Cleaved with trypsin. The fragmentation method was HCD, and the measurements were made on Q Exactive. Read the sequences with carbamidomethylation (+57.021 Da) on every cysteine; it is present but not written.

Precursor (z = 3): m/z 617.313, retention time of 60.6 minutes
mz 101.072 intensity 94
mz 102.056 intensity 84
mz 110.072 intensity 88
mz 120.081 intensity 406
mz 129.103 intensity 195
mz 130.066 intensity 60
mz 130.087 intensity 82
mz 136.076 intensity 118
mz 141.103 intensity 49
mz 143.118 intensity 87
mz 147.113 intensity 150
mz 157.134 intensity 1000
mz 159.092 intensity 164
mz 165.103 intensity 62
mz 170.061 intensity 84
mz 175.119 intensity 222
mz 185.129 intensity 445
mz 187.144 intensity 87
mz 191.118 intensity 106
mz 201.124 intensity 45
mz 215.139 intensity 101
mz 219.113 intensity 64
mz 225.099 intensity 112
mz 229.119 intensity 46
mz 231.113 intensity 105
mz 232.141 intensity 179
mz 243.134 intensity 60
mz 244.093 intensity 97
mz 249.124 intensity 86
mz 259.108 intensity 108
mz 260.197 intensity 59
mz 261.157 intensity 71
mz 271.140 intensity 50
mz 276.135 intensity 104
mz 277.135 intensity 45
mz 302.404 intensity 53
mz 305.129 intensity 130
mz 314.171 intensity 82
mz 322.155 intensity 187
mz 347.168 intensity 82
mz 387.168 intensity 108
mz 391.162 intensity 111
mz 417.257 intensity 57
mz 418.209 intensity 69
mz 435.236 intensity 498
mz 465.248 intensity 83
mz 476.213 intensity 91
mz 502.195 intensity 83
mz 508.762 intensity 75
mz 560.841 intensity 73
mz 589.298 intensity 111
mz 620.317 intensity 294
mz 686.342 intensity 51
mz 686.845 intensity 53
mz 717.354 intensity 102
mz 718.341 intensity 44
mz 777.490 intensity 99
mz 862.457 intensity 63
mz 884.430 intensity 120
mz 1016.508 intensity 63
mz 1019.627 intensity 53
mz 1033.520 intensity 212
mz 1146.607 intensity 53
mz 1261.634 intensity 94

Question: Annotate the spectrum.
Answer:
- imm. Q, 101.072
- imm. E, 102.056
- imm. F, 120.081
- imm. Y, 136.076
- a2, 157.134
- y1, 175.119
- b2, 185.129
- internal DL-CO, 201.124
- internal LE-CO, 215.139
- internal DL, 229.119
- internal LE, 243.134
- internal QD, 244.093
- internal FQ, 276.135
- b3, 314.171
- internal FQD, 391.162
- y3-NH3, 418.209
- y3, 435.236
- b5, 589.298
- y5, 620.317
- y11-H2O²⁺, 686.342
- y11-H2O²⁺ M+1, 686.845
- y6, 862.457
- y8, 1033.520
- y9, 1146.607
- y10, 1261.634

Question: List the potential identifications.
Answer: ALEFQDLGNK(+114.04)GQPYR 0.99